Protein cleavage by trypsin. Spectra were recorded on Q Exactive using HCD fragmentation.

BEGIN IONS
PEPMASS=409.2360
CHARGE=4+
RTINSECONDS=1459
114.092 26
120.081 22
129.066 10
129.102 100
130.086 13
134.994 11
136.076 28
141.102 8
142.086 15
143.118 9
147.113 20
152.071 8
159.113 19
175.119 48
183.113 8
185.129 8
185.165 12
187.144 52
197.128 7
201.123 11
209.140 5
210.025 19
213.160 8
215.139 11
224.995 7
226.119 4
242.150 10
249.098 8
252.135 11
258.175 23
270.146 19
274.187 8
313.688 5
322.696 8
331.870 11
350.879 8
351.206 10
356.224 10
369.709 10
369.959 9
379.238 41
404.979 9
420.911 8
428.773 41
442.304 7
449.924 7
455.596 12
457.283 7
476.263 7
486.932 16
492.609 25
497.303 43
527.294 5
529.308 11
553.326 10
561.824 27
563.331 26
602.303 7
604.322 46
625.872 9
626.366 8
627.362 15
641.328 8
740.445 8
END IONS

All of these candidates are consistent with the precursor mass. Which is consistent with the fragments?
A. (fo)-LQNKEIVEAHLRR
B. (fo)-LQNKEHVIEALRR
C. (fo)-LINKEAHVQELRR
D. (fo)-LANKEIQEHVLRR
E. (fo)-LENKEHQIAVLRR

Best fit: B

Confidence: 85%
Labelled peaks: 175.12 [y1], 497.30 [y8^2], 379.24 [y6^2], 428.77 [y7^2], 561.82 [y9^2], 114.09 [a1], 258.18 [y4^2], 270.15 [b2], 142.09 [b1], 627.36 [y5-NH3], 455.60 [y11^3], 252.14 [b2-H2O], 331.87 [y8^3], 242.15 [a2], 404.98 [parent-NH3^4], 625.87 [y10^2], 641.33 [b5], 322.70 [y5^2], 740.45 [y6-NH3], 313.69 [y5-H2O^2]